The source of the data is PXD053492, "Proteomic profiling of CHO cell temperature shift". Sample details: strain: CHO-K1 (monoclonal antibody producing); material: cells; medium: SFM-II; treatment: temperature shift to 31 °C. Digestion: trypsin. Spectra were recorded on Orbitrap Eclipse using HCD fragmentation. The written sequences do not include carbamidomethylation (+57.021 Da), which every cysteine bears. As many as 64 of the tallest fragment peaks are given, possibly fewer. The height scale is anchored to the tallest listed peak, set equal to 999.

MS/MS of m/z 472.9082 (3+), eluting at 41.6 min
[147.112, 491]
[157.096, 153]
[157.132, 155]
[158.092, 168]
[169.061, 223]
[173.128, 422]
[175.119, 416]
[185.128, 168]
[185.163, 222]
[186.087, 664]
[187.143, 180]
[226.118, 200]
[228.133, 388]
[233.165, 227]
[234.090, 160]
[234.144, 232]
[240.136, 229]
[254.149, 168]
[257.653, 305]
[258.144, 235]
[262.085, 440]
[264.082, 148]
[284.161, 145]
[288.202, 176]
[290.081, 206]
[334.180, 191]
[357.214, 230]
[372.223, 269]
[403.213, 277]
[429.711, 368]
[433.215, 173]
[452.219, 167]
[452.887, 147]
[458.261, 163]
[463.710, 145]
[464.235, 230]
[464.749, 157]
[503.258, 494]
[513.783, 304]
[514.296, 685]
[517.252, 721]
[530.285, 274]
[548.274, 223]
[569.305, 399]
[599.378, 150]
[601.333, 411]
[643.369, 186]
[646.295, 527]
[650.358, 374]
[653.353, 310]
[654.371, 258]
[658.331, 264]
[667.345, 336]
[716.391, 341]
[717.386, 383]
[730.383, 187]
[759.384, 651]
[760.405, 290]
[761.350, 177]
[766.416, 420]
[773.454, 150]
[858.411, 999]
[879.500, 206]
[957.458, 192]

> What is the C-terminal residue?
Arginine (R)

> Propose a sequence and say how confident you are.
TTEKVPCSPLER
ID confidence: 0.99

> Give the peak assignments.
158.092 y1-NH3
175.119 y1
257.653 y4++
357.214 internal EKV
429.711 y7++
452.219 b8++
458.261 internal TEKV
514.296 y4
548.274 b10-H2O++
601.333 y5
658.331 y11++
761.350 y6
858.411 y7

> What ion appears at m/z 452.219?
Ion: b8++. m/z: 452.219. Corresponds to the first 8 residues (TTEKVPCS), charge 2+.

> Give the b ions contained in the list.
b8.